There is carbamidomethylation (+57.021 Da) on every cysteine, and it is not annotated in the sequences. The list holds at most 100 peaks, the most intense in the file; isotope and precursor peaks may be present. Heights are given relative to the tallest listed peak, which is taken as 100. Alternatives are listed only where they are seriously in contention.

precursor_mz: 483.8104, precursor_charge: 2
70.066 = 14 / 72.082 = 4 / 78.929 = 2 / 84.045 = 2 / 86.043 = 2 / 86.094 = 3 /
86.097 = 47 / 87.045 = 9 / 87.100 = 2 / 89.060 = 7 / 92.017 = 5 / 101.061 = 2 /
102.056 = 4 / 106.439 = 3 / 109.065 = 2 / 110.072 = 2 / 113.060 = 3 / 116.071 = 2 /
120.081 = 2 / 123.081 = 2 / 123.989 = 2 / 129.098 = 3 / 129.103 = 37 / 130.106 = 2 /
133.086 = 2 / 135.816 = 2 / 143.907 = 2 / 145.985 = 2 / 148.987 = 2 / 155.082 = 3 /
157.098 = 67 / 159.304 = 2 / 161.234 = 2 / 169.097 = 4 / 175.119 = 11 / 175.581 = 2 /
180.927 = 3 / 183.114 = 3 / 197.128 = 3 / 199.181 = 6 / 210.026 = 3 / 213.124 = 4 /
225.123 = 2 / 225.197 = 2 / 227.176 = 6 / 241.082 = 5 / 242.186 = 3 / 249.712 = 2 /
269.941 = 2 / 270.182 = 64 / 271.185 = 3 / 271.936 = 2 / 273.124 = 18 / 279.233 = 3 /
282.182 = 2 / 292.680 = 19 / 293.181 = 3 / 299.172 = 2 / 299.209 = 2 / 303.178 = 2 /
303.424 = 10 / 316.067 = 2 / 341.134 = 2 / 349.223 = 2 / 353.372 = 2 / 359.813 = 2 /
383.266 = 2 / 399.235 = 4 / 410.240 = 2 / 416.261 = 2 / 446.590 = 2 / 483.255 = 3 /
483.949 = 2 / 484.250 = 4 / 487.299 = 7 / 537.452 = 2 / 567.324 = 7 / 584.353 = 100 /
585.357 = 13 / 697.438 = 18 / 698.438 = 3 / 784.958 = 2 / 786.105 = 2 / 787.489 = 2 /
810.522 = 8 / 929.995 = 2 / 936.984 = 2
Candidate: [+43.0058]-ILLPAIQR [0.90]
Modifications: carbamylation on the N-terminus | Formula: C44H79N13O11 | Precursor error: +4.2 ppm | Cleavages seen: 7 of 7 | Residues whose order the peaks leave open: none
Fragment matches: y5 = 584.353; b1 = 157.098; b2 = 270.182; immonium L/I = 86.097; a1 = 129.103; y5++ = 292.680; y6 = 697.438; immonium P = 70.066; y5 isotope = 585.357; y1 = 175.119; y7 = 810.522; y5-NH3 = 567.324; y4 = 487.299; LL internal = 227.176; LL-CO internal = 199.181; PA internal = 169.097; y3-NH3 = 399.235; y5++ isotope = 293.181; y6 isotope = 698.438; a2 = 242.186; b2 isotope = 271.185; PAIQ internal = 410.240; y6++ = 349.223; immonium L/I isotope = 87.100; LPA internal = 282.182; immonium Q-NH3 = 84.045; a1 isotope = 130.106; y3 = 416.261; b3 = 383.266; y2 = 303.178

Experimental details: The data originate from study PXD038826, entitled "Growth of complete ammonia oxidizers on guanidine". The sample is from Candidatus Nitrospira inopinata. The protease here was trypsin. MS2 spectra: HCD, acquired on Q Exactive HF.